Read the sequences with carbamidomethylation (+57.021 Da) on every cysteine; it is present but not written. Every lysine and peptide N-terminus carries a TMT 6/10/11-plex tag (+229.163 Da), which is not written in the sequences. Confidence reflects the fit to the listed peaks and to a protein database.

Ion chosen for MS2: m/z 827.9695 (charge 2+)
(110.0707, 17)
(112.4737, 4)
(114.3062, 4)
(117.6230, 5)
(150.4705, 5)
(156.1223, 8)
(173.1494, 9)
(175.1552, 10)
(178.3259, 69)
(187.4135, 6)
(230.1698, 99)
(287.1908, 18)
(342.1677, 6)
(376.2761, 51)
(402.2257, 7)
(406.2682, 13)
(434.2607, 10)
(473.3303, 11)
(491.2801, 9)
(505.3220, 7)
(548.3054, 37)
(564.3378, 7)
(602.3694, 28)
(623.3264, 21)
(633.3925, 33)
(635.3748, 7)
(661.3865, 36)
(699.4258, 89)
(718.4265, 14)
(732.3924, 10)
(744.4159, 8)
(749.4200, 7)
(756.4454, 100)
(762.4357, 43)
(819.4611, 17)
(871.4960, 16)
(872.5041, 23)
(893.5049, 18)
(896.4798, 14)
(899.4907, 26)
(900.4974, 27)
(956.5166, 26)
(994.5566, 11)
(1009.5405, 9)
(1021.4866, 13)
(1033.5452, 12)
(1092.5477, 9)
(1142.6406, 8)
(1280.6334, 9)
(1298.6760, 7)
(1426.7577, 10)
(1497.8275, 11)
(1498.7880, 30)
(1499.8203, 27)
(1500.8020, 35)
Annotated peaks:
y1 +K	376.28
y2 +E	505.32
y3 +P	602.37
y4 +P	699.43
y5 +G	756.45
y6 +H	893.50
y7 +T	994.56
b1 +G	287.19
b2 +F	434.26
b3 +G	491.28
b4 +G	548.31
b5 +I	661.39
b6 +T	762.44
b7 +H	899.49
b8 +G	956.52
b6-H2O	744.42
a2	406.27
a5	633.39
a7	871.50
p-NH3++	819.46
Imm-H	110.07
tag ion	230.17
b7 13C	900.50
Proposed sequence: GFGGITHGPPEK
Assignment confidence: 0.99
Competing matches: n/a
Elemental formula: C70[13C]8H121N17[15N]2O20
Monoisotopic mass: 1653.9244 Da
Mass error: +0.0 ppm
Bonds covered: 11 of 11
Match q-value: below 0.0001
Protein's organism: Homo sapiens
Observed mass: 1653.924 Da
Residues whose order the peaks leave open: none

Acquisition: Source species: Homo sapiens. Experimental condition: material: cultured cells. Protein cleavage by trypsin. The peptide ions were fragmented by HCD; the mass spectrometer was Orbitrap Fusion Lumos.